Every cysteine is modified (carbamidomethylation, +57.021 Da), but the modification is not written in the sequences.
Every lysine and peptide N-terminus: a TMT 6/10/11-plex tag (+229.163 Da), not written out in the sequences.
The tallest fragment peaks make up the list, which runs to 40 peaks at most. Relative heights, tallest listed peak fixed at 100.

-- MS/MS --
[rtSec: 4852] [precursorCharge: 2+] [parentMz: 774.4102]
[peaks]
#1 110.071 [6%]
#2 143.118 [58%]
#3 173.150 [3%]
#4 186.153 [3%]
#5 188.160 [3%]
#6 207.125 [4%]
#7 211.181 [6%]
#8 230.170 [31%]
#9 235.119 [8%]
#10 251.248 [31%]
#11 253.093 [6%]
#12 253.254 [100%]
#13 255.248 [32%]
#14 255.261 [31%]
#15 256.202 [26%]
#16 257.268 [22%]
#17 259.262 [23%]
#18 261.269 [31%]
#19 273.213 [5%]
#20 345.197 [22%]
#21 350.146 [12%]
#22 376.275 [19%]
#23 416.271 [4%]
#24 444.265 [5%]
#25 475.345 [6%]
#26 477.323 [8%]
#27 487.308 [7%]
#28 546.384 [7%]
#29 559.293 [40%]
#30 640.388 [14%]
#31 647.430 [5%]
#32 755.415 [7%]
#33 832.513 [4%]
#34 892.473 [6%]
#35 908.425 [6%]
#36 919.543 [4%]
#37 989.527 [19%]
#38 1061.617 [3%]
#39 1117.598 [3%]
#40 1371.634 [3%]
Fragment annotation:
m/z 376.28: y1
m/z 477.32: y2
m/z 640.39: y3
m/z 755.42: y4
m/z 892.47: y5
m/z 989.53: y6
m/z 345.20: b1
m/z 444.27: b2
m/z 559.29: b3
m/z 908.43: b6
m/z 416.27: a2
m/z 350.15: int. DPH
m/z 110.07: immonium H
m/z 230.17: whole tag
Putative peptide: DVDPHDYTK
Estimated confidence: secure, 99%
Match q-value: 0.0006
Observed mass: 1546.806 Da

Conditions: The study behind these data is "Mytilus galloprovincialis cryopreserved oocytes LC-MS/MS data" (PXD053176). Organism(s): Mytilus galloprovincialis. Recorded for this sample: material: oocytes; multiplexed conditions: seawater control, DMSO 1.5 M, ethylene glycol 1.5 M, each cryoprotectant with flash freezing or monitored slow freezing; fraction: 2. Enzymatic digestion was performed using trypsin. Instrument of acquisition: LTQ Orbitrap Elite.